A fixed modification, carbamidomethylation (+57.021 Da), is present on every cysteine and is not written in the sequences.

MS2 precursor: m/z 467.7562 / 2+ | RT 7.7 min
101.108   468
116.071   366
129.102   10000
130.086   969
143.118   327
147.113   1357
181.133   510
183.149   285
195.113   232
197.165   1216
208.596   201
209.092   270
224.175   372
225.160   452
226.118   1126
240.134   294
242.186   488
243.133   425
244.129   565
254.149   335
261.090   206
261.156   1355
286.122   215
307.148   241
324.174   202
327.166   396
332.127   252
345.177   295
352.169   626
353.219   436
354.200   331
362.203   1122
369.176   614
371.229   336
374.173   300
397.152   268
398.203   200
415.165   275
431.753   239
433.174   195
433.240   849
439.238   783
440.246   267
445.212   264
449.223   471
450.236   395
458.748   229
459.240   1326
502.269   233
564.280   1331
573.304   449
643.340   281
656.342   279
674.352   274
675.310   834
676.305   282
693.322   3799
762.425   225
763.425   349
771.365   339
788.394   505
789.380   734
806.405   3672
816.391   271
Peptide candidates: {"KLEMATNK": "99%"}
Modified residues: none
Molecular formula: C39H71N11O13S
Monoisotopic mass: 933.4954 Da
Precursor mass error: +2.7 ppm
From protein: Switch-associated protein 70 (SWAP70, Q9UH65)
Location: 523-530
Precursor neutral mass: 933.498 Da
Order not fixed by the main ion series: none
Annotation:
  101.11 a1
  129.10 y1-H2O
  130.09 y1-NH3
  147.11 y1
  224.18 b2-H2O
  225.16 b2-NH3
  242.19 b2
  243.13 internal-LE
  244.13 y2-NH3
  261.09 internal-EM
  261.16 y2
  332.13 internal-EMA
  345.18 y3-NH3
  353.22 b3-H2O
  354.20 b3-NH3
  362.20 y3
  371.23 b3
  374.17 internal-LEM
  433.17 internal-EMAT
  433.24 y4
  445.21 internal-LEMA
  458.75 precursor-H2O(2+)
  459.24 precursor-NH3(2+)
  502.27 b4
  564.28 y5
  573.30 b5
  656.34 b6-H2O
  674.35 b6
  675.31 y6-H2O
  693.32 y6
  771.37 b7-NH3
  788.39 b7
  789.38 y7-NH3
  806.41 y7

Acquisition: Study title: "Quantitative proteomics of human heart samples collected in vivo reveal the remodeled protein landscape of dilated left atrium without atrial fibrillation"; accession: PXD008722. organism=Homo sapiens. Experimental condition: material: right atrium biopsy; clinical group: mitral valve regurgitation; fraction: 8. Digested with trypsin. The mass spectrometer used was Q Exactive, with HCD as the fragmentation method.